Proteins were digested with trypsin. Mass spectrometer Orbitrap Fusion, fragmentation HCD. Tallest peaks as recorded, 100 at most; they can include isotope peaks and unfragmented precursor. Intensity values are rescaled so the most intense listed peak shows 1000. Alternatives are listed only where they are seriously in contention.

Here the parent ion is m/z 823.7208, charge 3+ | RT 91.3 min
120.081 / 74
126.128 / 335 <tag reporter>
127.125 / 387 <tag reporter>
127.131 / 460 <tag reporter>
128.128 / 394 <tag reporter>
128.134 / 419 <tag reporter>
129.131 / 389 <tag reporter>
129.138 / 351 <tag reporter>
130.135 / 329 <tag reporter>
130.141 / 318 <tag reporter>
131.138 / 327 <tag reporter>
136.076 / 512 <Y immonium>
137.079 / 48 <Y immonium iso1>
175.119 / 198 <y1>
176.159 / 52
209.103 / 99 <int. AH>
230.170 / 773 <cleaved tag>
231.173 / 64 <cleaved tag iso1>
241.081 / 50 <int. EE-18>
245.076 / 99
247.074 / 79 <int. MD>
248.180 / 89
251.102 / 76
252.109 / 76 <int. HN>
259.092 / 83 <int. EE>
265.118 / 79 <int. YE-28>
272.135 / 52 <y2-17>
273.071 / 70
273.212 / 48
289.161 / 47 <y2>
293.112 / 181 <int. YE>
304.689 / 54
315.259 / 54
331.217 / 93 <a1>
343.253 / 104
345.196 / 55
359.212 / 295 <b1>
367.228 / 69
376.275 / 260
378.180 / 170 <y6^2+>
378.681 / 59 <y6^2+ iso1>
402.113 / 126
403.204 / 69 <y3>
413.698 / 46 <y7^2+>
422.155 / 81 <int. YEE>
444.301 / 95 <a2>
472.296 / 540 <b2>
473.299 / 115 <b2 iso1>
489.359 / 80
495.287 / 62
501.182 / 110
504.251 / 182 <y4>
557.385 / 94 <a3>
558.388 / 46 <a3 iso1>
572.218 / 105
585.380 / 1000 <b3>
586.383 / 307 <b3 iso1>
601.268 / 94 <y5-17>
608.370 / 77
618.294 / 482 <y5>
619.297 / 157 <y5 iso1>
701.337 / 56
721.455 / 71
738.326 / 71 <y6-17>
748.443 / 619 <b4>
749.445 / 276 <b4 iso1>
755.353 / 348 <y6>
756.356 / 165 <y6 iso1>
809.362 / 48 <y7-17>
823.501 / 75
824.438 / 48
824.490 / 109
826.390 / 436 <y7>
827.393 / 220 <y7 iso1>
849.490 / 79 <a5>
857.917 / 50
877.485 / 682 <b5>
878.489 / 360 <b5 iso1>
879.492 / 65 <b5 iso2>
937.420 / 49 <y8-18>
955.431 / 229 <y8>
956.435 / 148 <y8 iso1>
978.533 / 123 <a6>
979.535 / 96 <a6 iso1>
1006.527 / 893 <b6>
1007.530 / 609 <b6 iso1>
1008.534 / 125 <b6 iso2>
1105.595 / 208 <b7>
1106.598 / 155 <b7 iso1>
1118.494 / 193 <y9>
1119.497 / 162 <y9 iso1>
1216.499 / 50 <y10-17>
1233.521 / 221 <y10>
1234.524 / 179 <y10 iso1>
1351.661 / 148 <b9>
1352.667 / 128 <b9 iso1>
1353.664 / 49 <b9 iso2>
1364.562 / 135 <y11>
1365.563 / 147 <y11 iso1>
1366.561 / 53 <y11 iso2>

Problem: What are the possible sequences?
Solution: [+229.1629]-ELIYEEVMDYEAHNTNNR (prob. 99%)

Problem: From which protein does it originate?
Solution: Stress-activated protein kinase JNK (bsk, P92208), residues 353 to 370.

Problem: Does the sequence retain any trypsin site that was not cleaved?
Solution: No missed sites.